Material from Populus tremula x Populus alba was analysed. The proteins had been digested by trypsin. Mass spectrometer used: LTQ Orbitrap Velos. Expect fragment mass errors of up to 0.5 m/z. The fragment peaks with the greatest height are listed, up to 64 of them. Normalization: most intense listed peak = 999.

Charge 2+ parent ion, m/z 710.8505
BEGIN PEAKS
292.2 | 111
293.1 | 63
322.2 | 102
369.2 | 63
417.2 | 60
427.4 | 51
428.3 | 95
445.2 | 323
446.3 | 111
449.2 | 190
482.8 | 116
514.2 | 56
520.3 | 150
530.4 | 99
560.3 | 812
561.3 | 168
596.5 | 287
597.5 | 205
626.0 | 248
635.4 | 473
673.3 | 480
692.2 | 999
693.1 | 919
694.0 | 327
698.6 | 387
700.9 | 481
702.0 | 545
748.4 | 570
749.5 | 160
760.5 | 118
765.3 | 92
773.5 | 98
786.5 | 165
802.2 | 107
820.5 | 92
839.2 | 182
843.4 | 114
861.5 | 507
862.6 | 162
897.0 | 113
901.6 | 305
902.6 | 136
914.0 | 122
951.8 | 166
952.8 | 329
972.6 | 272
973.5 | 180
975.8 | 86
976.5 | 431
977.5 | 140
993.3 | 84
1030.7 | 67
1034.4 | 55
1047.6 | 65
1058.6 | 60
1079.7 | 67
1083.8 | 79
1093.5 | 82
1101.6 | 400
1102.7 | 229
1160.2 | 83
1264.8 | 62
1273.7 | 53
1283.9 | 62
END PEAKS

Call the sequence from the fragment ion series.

Neutral precursor mass: 1419.686 Da, from m/z 710.8505 at charge 2+.

With water plus a proton (19.018) as the starting point, the y ladder from the C-terminus reads:
y? 445.2: +426.2 = a stretch of undetermined residues
y? 560.3: +115.1 = D
y? 673.3: +113.0 = L/I
y? 786.5: +113.2 = L/I
y? 901.6: +115.1 = D
y? 972.6: +71.0 = A
y? 1101.6: +129.0 = E
y? 1264.8: +163.2 = Y
Intact peptide (MH+) less the final y ion: 155.9 = V with the terminal +57.02

For the b series, read from the N-terminus and start from a proton (1.007):
b? 449.2: +448.2 = a stretch of undetermined residues
b? 520.3: +71.1 = A
b? 635.4: +115.1 = D
b? 748.4: +113.0 = L/I
b? 861.5: +113.1 = L/I
b? 976.5: +115.0 = D
What remains between the final b ion and the whole peptide (MH+, less water)? 426.2 = a stretch of undetermined residues

These singly charged ions give only part of the sequence: (+57.02)-VYEADLLD{426.2}. I and L are not distinguished.

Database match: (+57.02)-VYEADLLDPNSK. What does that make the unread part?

PNSK accounts for the 426.2 gap (calc. 426.223).
Its calculated mass is 1419.688 Da, and the precursor gives 1419.686.

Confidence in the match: 90%
Peaks accounted for:
292.2  a2
427.4  y4-18
428.3  y4-17
445.2  y4
446.3  y4 isotope
449.2  b3
520.3  b4
560.3  y5
561.3  y5 isotope
635.4  b5
673.3  y6
702.0  parent-18^2
748.4  b6
749.5  b6 isotope
786.5  y7
843.4  b7-18
861.5  b7
862.6  b7 isotope
901.6  y8
902.6  y8 isotope
972.6  y9
973.5  y9 isotope
976.5  b8
977.5  b8 isotope
1083.8  y10-18
1101.6  y10
1102.7  y10 isotope
1264.8  y11